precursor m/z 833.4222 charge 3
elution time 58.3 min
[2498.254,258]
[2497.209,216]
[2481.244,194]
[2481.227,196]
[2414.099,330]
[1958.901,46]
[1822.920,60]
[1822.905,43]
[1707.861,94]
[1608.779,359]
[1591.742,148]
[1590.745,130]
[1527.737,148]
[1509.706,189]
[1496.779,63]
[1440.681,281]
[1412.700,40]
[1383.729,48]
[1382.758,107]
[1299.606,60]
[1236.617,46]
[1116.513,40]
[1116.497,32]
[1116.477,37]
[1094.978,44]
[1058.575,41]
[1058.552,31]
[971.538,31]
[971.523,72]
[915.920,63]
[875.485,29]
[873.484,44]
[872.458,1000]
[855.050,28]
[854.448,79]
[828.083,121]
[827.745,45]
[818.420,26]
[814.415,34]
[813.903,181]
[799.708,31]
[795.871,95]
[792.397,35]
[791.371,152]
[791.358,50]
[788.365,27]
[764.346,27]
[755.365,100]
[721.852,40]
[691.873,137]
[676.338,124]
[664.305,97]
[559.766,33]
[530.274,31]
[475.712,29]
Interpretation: RDFSVADPNNPNLSVPVGQQTSR
Estimated probability: 0.90
Alternative assignments: nothing close
Molecular formula: C105H168N34O37 | Precursor mass error: +5.5 ppm | Share of listed intensity explained: 58% | Backbone bonds with an ion: 9 of 22 | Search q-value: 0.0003 | Precursor neutral mass: 2497.245 Da | Residues the ladder does not order: R1-A6, P8-N9, P11-N12, P16-V17, G18-R23
Peak labels:
ion	m/z
y8	872.458
y9	971.523
y10	1058.552
y13	1382.758
y13++	691.873
y14	1496.779
y16	1707.861
y16++	854.448
b6	676.338
b7	791.371
b10	1116.513
b12++	664.305
b13	1440.681
b14	1527.737
b15++	813.903
b17	1822.905
b14-H2O	1509.706
b14-H2O++	755.365
b15-H2O	1608.779
a13	1412.700
precursor-NH3+++	827.745
precursor-NH3+++ iso1	828.083

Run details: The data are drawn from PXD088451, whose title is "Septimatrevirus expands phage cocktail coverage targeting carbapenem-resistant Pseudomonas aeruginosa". Enzyme: trypsin. Instrument: timsTOF HT.